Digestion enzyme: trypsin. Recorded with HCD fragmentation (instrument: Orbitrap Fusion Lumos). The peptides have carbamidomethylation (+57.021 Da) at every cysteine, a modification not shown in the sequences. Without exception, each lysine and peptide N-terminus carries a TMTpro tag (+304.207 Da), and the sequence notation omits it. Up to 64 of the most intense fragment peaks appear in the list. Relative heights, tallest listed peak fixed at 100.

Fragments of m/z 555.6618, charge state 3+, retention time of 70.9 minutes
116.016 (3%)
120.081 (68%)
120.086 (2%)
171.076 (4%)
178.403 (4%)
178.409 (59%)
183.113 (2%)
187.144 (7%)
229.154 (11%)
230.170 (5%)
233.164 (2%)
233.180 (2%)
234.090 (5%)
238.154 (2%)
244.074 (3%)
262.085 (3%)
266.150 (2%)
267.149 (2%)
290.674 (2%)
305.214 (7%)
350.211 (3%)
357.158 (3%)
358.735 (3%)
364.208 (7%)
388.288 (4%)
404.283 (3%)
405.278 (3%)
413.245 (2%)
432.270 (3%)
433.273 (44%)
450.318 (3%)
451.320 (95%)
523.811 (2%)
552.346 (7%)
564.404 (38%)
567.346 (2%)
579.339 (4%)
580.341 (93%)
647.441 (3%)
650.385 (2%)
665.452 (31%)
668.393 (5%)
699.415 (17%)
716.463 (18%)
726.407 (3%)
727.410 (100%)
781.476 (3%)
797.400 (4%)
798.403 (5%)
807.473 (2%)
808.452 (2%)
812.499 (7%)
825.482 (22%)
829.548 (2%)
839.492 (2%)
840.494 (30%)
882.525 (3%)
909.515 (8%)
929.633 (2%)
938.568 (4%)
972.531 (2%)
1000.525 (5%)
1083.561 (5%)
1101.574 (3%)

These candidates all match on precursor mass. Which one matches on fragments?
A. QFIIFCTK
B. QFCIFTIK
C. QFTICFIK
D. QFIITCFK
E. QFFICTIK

E, namely QFFICTIK. Series b and y, matched ions: 3 for A, 7 for B, 5 for C, 3 for D and 12 for E.

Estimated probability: 99%
Assigned peaks:
b3 727.410
y1 451.320
b2 580.341
Imm-F 120.081
b1 433.273
y2 564.404
y3 665.452
b4 840.494
y4 825.482
a3 699.415
a2 552.346
a4 812.499
intact tag 305.214
b6-H2O 1083.561
internal CT-CO 234.090
b5 1000.525
y5 938.568
internal CT-H2O 244.074
internal CT 262.085
b6 1101.574
y3-H2O 647.441
a1 405.278
a5 972.531
y4 2+ 413.245
y4-H2O 807.473
y4-NH3 808.452